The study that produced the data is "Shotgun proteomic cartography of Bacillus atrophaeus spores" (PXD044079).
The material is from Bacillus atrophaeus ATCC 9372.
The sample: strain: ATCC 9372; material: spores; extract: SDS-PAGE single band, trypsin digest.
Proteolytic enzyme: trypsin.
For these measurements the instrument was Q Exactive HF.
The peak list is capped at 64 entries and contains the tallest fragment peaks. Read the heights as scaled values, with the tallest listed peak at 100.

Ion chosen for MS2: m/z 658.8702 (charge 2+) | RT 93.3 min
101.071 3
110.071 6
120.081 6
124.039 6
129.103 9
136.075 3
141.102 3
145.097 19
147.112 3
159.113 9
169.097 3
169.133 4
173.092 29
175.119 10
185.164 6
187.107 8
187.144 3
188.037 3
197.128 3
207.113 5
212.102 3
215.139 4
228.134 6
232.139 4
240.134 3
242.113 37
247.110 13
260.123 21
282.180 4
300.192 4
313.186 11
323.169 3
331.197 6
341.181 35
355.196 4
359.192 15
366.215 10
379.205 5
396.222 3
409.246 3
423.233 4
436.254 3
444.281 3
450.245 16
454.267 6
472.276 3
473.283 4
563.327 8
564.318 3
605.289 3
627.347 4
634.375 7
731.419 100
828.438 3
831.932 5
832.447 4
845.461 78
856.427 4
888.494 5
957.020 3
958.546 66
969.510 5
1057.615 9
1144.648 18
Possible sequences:
- TASVINPAIAFGR, firm
PTMs: none | Elemental formula: C59H97N17O17 | Calculated mass: 1315.7248 Da | Precursor mass error: +0.8 ppm | Backbone bonds with an ion: 10 of 12 | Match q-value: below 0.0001 | Source protein: PTS fructose transporter subunit IIA (BATR1942_04965, A0ABM5LVH5) | Protein's organism: Bacillus atrophaeus | Neutral mass: 1315.726 Da | Order taken from the database: T1-A2, P7-A8
Peak labels:
175.119	y1
232.139	y2
379.205	y3
450.245	y4
563.327	y5
731.419	y7
366.215	y7^2
845.461	y8
423.233	y8^2
958.546	y9
1057.615	y10
1144.648	y11
173.092	b2
260.123	b3
359.192	b4
472.276	b5
828.438	y8-17
564.318	y11-17^2
242.113	b3-18
341.181	b4-18
454.267	b5-18
145.097	a2
331.197	a4
444.281	a5
141.102	internal-PA-28
159.113	internal-SV-28
169.097	internal-PA
187.107	internal-SV
212.102	internal-NP
228.134	internal-IN
282.180	internal-PAI
300.192	internal-SVI
396.222	internal-INPA
120.081	imm F